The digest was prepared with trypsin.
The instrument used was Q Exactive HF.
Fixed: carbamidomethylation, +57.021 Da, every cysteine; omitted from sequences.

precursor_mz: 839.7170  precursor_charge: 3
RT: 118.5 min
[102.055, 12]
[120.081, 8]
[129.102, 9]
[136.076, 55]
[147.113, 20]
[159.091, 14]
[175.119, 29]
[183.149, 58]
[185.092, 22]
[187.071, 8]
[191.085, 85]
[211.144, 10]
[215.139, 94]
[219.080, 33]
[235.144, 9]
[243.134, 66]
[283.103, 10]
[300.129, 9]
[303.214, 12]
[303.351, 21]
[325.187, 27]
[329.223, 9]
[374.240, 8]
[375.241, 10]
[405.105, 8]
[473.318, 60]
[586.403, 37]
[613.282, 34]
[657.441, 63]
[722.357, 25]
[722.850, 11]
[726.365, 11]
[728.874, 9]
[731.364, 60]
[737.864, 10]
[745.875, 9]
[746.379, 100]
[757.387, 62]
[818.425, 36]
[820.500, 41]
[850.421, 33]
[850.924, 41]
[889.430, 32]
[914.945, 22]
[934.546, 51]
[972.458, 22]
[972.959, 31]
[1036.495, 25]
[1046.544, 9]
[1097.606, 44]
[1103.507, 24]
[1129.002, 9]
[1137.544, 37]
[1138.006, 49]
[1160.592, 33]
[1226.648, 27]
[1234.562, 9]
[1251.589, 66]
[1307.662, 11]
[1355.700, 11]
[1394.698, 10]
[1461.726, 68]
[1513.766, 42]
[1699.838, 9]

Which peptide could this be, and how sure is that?
IEGNCDEWGTEEYNYALGLKR [very strong, 99%]

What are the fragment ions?
| m/z | ion |
|---|---|
| 215.139 | a2 |
| 243.134 | b2 |
| 657.441 | y6 |
| 757.387 | y13^2 |
| 473.318 | y4 |
| 136.076 | Imm-Y |
| 934.546 | y8 |
| 1138.006 | y19^2 |
| 1097.606 | y9 |
| 1513.766 | y13 |
| 850.924 | y14^2 iso1 |
| 820.500 | y7 |
| 586.403 | y5 |
| 850.421 | y14^2 |
| 972.959 | y16^2 iso1 |
| 175.119 | y1 |
| 1226.648 | y10 |
| 914.945 | y15^2 |
| 972.458 | y16^2 |
| 159.091 | Imm-W |
| 303.214 | y2 |
| 102.055 | Imm-E |
| 1355.700 | y11 |
| 329.223 | y6^2 |
| 1699.838 | y14 |
| 728.874 | y12^2 |
| 1129.002 | y19-H2O^2 |
| 187.071 | EG internal |
| 405.105 | CDE internal |

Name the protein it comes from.
Peptidoglycan-associated lipoprotein (pal, B9L7Z3, Nautilia profundicola), residues 125 to 145.

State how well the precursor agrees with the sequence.
Calculated m/z: 839.7165; error: +0.5 ppm.

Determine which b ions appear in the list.
b2.